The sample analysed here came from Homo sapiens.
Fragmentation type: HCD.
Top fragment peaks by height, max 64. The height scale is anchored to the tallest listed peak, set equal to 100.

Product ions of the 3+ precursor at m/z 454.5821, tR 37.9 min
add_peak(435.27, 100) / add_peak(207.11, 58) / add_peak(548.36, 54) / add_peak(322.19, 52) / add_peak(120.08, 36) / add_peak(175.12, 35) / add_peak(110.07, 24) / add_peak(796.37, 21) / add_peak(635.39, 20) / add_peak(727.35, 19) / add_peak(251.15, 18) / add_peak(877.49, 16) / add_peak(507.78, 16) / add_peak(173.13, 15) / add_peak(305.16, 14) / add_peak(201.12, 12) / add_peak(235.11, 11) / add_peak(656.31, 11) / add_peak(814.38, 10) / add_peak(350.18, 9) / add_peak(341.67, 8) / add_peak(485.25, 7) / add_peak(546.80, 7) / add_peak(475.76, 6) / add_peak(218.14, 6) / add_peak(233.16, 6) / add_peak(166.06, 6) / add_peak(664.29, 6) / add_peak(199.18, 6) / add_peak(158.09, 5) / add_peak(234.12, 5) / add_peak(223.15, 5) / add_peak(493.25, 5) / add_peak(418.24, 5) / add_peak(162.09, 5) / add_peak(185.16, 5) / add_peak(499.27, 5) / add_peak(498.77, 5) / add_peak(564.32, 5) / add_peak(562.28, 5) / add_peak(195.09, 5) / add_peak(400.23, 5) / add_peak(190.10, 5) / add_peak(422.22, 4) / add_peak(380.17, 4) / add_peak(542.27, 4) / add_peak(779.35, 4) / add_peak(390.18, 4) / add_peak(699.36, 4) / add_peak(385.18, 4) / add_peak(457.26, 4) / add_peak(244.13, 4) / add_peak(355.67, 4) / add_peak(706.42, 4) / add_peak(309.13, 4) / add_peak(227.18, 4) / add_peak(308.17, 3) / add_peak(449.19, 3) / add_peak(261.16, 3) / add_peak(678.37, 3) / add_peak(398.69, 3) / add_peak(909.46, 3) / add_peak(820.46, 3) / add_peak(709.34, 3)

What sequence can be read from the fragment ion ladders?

At charge 3+, a precursor m/z of 454.5821 gives a neutral mass of 1360.724 Da.

Starting from water plus a proton (19.018), the y series reads from the C-terminus:
y1 175.12: +156.10 = R
y2 322.19: +147.07 = F
y3 435.27: +113.08 = L/I
y4 548.36: +113.09 = L/I
y5 635.39: +87.03 = S
y6 706.42: +71.03 = A
y7 820.46: +114.04 = N
y8 877.49: +57.03 = G
Gap between the last y ion and the whole peptide (MH+): 484.24 = a gap that this step does not resolve

Start at 1.007 (a proton) and follow the b series from the N-terminus:
b2 235.11: +234.10 = tentatively A + Y, or F + S, or H + P, order unknown
b4 485.25: +250.14 = tentatively H + L/I, order unknown
b5 542.27: +57.02 = G
b6 656.31: +114.04 = N
b7 727.35: +71.04 = A
b8 814.38: +87.03 = S

So far the sequence reads [gap 234.10][gap 250.14]GNASLLFR, with masses in place of the unread parts. Read L as L or I.

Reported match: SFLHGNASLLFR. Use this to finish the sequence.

SF weighs 234.100, for the gap of 234.10.
LH weighs 250.143, for the gap of 250.14.
The peptide's calculated mass is 1360.725 Da.

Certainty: secure, 99%
Ions assigned: 110.07 H immonium | 120.08 F immonium | 158.09 y1-17 | 173.13 int. SL-28 | 175.12 y1 | 195.09 int. HG | 199.18 int. LL-28 | 201.12 int. SL | 207.11 a2 | 218.14 y3^2 | 223.15 int. LH-28 | 227.18 int. LL | 233.16 int. FL-28 | 234.12 b4-18^2 | 235.11 b2 | 251.15 int. LH | 261.16 int. FL | 305.16 y2-17 | 308.17 int. LHG | 309.13 int. HGN | 322.19 y2 | 355.67 b7-17^2 | 380.17 int. HGNA | 398.69 b8-18^2 | 418.24 y3-17 | 435.27 y3 | 457.26 a4 | 485.25 b4 | 498.77 y9-18^2 | 499.27 y9-18^2 iso1 | 507.78 y9^2 | 542.27 b5 | 548.36 y4 | 564.32 y10^2 | 635.39 y5 | 656.31 b6 | 699.36 a7 | 706.42 y6 | 709.34 b7-18 | 727.35 b7 | 796.37 b8-18 | 814.38 b8 | 820.46 y7 | 877.49 y8 | 909.46 b9-18